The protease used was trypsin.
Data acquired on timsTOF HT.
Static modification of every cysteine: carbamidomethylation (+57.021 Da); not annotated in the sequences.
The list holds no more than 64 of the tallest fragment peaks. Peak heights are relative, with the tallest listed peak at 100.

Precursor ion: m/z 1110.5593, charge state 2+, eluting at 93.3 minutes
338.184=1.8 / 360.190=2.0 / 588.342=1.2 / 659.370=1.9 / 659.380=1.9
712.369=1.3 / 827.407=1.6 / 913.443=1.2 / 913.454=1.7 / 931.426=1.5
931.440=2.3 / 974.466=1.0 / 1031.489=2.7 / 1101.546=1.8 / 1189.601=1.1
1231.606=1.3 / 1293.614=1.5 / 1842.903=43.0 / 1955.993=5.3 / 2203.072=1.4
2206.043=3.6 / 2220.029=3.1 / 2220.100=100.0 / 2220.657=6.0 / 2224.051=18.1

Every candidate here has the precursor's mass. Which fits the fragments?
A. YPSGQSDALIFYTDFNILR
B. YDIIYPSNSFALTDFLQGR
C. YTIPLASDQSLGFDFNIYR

The answer is C, YTIPLASDQSLGFDFNIYR.

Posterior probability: 99%
Fragment ions:
338.18 → y2
712.37 → y5
827.41 → y6
974.47 → y7
1031.49 → y8
1231.61 → y10
1842.90 → y16
1955.99 → y17
588.34 → b5
659.38 → b6
1189.60 → b11
913.44 → y16-NH3++
360.19 → b3-H2O
1101.55 → precursor-H2O++
2220.10 → precursor